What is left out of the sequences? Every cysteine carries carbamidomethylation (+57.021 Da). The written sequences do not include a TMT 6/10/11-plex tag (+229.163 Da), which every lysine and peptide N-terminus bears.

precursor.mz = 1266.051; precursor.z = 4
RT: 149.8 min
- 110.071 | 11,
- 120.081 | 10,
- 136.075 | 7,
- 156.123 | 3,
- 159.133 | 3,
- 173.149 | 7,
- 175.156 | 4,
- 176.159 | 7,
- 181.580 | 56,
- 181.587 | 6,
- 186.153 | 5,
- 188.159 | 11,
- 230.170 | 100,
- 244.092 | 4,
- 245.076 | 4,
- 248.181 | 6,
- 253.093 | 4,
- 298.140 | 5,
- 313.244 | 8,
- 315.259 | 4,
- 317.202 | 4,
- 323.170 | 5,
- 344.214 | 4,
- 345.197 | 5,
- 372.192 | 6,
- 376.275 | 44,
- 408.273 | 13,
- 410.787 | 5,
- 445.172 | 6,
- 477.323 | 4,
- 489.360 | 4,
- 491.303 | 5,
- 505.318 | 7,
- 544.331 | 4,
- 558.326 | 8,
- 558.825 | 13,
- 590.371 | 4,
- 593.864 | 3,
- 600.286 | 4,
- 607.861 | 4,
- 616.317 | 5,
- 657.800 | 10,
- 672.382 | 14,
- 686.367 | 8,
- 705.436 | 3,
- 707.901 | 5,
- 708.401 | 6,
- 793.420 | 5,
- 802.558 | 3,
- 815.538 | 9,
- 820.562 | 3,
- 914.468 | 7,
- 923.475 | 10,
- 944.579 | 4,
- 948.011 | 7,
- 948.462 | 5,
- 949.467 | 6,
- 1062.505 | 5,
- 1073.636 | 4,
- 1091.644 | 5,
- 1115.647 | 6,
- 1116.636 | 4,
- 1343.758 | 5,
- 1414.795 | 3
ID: not identified
Precursor neutral mass: 5060.175 Da

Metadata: The origin of the sample is Plasmodium falciparum 3D7. Conditions of this sample: strain: 3D7 DiCre PP7-HA:loxP; material: schizonts (saponin-lysed parasite pellet); medium: RPMI 1640 with Albumax II in human erythrocytes; extract: SMOAC phosphopeptide enrichment, basic reversed-phase fractionation; tmt channels: vehicle (DMSO) vs rapamycin-induced PP7 disruption, 5 each; fraction: fraction 4. Cleaved with trypsin. Mass spectrometer: Orbitrap Eclipse. Fragmentation method: HCD.